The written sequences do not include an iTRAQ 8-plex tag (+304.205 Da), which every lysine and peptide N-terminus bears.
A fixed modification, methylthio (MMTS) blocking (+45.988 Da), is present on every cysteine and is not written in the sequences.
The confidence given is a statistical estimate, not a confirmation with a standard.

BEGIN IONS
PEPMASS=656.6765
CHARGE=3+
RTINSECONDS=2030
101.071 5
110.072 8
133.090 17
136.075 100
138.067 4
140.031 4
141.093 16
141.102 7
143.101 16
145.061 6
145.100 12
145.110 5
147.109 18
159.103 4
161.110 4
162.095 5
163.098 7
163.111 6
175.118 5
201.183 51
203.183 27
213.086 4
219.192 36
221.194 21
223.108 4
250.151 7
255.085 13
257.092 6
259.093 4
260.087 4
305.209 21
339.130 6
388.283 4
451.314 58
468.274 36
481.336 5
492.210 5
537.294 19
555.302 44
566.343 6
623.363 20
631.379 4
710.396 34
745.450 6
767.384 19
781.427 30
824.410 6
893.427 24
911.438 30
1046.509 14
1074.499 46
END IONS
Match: YSPN[Deamidated]GSYIASGDK
ID confidence: 98%
PTMs: deamidation on N4 | Elemental formula: C73[13C]14H134N20[15N]2O29 | Theoretical neutral mass: 1967.0097 Da | Precursor mass error: -1.1 ppm | Share of listed intensity explained: 61% | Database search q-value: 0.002 | Species: Trichinella pseudospiralis | Neutral mass: 1967.008 Da | Residues whose order the peaks leave open: P3-N4
Fragment ions: [(136.08, "imm. Y"), (145.06, "int GS"), (213.09, "int PN[Deamidated]"), (260.09, "int N[Deamidated]GS"), (305.21, "intact tag"), (451.31, "y1+"), (468.27, "b1+"), (537.29, "b2-H2O+"), (555.30, "b2+"), (566.34, "y2+"), (623.36, "y3+"), (710.40, "y4+"), (767.38, "b4+"), (781.43, "y5+"), (824.41, "b5+"), (893.43, "b6-H2O+"), (911.44, "b6+"), (1046.51, "a7+"), (1074.50, "b7+")]

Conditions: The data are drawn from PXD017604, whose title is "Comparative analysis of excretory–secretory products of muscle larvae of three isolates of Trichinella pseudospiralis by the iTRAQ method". The biological source of the sample is Trichinella pseudospiralis. Excretory-secretory products of muscle larvae from three geographic isolates of Trichinella pseudospiralis (Russia, USA, Australia) were compared by iTRAQ-based quantitative proteomics. Each isolate was labelled with two iTRAQ channels, and all six were pooled, so every run holds all isolates. Experimental condition: material: excretory-secretory products of muscle larvae; time: muscle larva stage; isolates mixed: USA, Australia, Russia (2 channels each). Digestion was done with trypsin. For these measurements the instrument was Q Exactive.